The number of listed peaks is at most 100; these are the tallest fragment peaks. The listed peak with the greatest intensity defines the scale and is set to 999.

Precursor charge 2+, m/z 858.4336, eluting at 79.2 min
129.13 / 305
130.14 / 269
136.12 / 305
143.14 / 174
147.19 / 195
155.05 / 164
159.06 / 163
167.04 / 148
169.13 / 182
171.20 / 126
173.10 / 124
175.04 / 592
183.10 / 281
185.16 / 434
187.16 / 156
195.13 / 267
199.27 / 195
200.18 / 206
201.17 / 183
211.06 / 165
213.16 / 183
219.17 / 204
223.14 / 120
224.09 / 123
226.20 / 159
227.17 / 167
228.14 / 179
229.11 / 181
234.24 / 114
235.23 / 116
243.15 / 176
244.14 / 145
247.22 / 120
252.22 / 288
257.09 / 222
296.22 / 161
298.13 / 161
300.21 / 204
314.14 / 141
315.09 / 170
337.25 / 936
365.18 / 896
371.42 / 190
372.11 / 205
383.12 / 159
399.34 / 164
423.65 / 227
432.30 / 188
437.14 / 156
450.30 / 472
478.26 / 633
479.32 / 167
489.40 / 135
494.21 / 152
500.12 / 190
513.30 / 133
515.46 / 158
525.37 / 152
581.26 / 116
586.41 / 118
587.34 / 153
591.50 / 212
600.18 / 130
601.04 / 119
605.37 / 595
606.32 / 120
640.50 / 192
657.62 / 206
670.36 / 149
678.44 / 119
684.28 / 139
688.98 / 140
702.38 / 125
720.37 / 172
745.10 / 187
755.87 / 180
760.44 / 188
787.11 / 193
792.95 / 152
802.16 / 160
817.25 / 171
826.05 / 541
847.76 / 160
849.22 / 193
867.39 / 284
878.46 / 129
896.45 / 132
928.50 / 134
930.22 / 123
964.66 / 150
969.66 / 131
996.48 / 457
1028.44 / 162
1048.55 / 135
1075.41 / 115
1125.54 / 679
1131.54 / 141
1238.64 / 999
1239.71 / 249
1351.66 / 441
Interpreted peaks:
y10: 1238.64
a4: 337.25
b4: 365.18
y9: 1125.54
b5: 478.26
y5: 605.37
y1: 175.04
a5: 450.30
y8: 996.48
y11: 1351.66
y7: 867.39
y10 iso1: 1239.71
a3: 200.18
y12 2+: 745.10
b3: 228.14
a2: 143.14
y6 or b7: 720.37
b5 iso1: 479.32
y5-H2O: 587.34
b2: 171.20
b7-H2O or y6-H2O: 702.38
y5 iso1: 606.32
Best match: IGGHLLEEFDSELTR
Confidence: almost certain, 99%
Alternatives: none
Monoisotopic mass: 1714.8526 Da | Matched intensity: 39% | Cleavages seen: 9 of 14 | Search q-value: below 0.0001 | Source protein: 3-oxoacyl-[acyl-carrier-protein] synthase 2 (MSMEG_4328, A0R0B5) | Order not shown by the fragments: I1-G2, F9-D10, S11-T14

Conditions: In terms of species, the sample is from Mycolicibacterium smegmatis. Experimental condition: material: whole cells; medium: Middlebrook 7H9; time: mid-exponential phase (OD600 0.8); genotype: wild type. Peptides were produced with trypsin as the protease. Instrument for these spectra: Orbitrap Fusion. Expect fragment mass errors of up to 0.5 m/z.